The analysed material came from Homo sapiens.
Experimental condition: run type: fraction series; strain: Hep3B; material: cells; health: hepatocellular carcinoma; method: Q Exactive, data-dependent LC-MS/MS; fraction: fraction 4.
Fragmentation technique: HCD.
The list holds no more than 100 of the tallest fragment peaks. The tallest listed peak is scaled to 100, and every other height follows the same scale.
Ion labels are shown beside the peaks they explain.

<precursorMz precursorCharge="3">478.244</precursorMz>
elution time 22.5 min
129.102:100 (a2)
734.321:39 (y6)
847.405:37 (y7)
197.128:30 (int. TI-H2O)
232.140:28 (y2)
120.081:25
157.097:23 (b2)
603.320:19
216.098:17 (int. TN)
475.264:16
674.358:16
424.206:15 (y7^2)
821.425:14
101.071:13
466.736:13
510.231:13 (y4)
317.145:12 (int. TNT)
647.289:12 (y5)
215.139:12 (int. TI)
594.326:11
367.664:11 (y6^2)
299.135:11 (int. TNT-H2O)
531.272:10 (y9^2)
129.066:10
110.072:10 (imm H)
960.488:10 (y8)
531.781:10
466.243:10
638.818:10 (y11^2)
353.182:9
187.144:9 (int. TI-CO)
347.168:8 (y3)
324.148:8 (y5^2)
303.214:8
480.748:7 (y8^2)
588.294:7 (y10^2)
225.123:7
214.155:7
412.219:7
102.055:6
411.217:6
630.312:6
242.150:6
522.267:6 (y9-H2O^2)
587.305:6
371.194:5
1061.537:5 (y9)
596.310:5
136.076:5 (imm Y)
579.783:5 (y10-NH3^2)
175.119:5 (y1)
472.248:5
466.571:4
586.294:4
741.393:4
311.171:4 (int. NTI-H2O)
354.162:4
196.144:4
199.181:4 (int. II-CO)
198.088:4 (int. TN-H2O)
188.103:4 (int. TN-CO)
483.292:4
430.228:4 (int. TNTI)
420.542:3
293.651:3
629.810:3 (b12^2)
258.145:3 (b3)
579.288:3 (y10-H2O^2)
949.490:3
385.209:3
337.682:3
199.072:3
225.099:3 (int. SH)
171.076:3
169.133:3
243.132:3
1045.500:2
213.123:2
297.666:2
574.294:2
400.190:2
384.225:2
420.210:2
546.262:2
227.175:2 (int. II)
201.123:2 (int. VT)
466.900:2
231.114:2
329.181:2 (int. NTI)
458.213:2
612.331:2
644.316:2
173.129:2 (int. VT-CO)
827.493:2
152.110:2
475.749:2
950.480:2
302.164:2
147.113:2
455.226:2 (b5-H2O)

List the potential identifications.
#1 GVTNTIISHYDGR (very strong)

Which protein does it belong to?
28S rRNA (cytosine(4447)-C(5))-methyltransferase (NOP2, P46087), residues 433 to 445.